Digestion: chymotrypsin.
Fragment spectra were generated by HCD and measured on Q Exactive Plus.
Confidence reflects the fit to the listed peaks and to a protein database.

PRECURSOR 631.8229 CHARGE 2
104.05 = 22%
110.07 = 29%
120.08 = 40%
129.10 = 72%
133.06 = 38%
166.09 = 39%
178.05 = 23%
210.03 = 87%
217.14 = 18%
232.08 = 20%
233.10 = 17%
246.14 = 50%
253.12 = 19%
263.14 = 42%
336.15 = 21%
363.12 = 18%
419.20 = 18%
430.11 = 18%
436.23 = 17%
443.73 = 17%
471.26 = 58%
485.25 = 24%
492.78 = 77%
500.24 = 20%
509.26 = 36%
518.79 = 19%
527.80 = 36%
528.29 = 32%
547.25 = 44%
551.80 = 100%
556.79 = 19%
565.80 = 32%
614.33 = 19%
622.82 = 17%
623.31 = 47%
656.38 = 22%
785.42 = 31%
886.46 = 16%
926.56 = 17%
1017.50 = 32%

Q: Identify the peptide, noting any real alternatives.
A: RLEEKETMLN
Confidence: high

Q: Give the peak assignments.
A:
* 104.05 = imm M
* 133.06 = y1
* 246.14 = y2
* 443.73 = b7^2
* 509.26 = b8^2
* 556.79 = b9-18^2
* 565.80 = b9^2
* 622.82 = p-18^2
* 623.31 = p-17^2
* 656.38 = b5
* 785.42 = b6
* 886.46 = b7
* 1017.50 = b8